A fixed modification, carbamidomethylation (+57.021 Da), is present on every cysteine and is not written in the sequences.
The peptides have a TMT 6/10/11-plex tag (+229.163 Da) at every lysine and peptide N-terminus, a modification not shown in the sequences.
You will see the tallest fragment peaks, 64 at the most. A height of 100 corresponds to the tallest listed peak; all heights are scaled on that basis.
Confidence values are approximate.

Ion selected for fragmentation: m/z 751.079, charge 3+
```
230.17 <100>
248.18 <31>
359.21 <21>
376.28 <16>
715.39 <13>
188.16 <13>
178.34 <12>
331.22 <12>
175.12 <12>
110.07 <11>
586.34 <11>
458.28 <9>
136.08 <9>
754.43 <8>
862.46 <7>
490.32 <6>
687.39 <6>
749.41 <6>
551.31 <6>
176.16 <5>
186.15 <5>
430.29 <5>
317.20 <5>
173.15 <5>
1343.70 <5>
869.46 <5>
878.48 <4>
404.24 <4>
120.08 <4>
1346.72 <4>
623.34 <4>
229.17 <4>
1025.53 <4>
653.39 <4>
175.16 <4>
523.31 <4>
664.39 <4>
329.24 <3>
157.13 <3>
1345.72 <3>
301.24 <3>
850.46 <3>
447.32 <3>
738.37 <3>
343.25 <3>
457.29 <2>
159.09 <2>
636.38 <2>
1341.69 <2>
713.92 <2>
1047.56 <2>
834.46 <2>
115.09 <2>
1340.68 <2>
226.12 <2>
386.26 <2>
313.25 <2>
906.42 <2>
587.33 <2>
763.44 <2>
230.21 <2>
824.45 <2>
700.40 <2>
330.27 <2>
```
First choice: EVQEFYKDTYNK
ID confidence: very high, 99%
Chemical formula: C95[13C]12H162N19[15N]3O30; Monoisotopic mass: 2250.2141 Da; Share of listed intensity explained: 53%; Protein: CD9 antigen (CD9, P21926); Residues: 120-131; Species: Homo sapiens; Measured neutral mass: 2250.215 Da; Order not fixed by the main ion series: T9-Y10
Fragment ions:
230.17 → cleaved tag
359.21 → b1
376.28 → y1
715.39 → b4
331.22 → a1
586.34 → b3
458.28 → b2
136.08 → imm. Y
754.43 → y4
862.46 → b5
490.32 → y2
749.41 → b8²⁺
430.29 → a2
869.46 → y5
120.08 → imm. F
1025.53 → b6
834.46 → a5
824.45 → y9-H2O²⁺

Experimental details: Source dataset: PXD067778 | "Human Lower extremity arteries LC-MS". Derived from Homo sapiens. Experimental condition: material: lower extremity artery. Enzymatic digestion was performed using trypsin. MS2 spectra: HCD, acquired on TripleTOF 5600.